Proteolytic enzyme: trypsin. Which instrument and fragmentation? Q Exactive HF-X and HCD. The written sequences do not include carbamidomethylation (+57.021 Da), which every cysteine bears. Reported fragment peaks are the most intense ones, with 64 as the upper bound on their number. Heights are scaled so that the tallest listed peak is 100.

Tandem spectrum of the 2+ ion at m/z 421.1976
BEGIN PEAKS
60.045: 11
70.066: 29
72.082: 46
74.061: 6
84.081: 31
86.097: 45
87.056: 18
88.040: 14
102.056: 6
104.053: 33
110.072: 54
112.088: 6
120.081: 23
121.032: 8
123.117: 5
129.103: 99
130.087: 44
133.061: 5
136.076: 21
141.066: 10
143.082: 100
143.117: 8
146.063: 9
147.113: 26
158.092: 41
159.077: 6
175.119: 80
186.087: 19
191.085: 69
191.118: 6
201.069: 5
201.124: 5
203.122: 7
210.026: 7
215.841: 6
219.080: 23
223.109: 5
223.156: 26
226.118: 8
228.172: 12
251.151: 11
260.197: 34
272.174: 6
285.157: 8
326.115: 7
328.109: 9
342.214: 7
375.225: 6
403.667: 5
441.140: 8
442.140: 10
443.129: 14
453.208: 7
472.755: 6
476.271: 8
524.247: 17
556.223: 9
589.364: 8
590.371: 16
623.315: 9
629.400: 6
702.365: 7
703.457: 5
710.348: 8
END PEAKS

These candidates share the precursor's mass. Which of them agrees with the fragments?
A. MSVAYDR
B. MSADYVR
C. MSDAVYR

Choice A (MSVAYDR). Matched b and y ions: 6 for A, 4 for B and 4 for C.

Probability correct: 0.98
Interpreted peaks:
* 175.12 = y1
* 453.21 = y3
* 524.25 = y4
* 623.32 = y5
* 710.35 = y6
* 219.08 = b2
* 158.09 = y1-NH3
* 201.07 = b2-H2O
* 191.09 = a2
* 60.05 = imm(S)
* 72.08 = imm(V)
* 88.04 = imm(D)
* 104.05 = imm(M)
* 112.09 = imm(R-NH3)
* 136.08 = imm(Y)